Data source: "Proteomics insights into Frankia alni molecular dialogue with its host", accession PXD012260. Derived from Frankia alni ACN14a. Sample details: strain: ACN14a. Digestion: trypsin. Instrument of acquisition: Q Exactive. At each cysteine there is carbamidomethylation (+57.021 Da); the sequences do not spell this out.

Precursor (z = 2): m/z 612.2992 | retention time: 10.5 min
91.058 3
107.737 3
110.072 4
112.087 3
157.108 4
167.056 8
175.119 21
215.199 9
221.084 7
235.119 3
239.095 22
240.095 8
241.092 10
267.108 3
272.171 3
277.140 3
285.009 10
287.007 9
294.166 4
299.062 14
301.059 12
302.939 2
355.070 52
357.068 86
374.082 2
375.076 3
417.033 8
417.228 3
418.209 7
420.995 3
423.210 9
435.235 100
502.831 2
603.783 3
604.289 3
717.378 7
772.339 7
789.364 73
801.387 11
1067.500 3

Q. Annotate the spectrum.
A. 110.072 imm H; 112.087 imm R-NH3; 157.108 y1-H2O; 175.119 y1; 267.108 internal HE; 277.140 b2-NH3; 294.166 b2; 418.209 y3-NH3; 423.210 b3; 435.235 y3; 603.783 prec-NH3²⁺; 604.289 prec-NH3²⁺ M+1; 772.339 b7-NH3; 789.364 b7; 801.387 y7; 1067.500 y9

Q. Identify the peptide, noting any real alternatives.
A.
1. RHEPGPDPYR (prob. 0.99)

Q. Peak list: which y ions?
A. y1, y3, y7 and y9.

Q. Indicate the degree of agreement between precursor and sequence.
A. Taking 612.2994 as the calculated m/z, the error equals -0.4 ppm.

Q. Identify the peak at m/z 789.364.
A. Ion: b7. m/z: 789.364. Corresponds to the first 7 residues (RHEPGPD), charge 1+.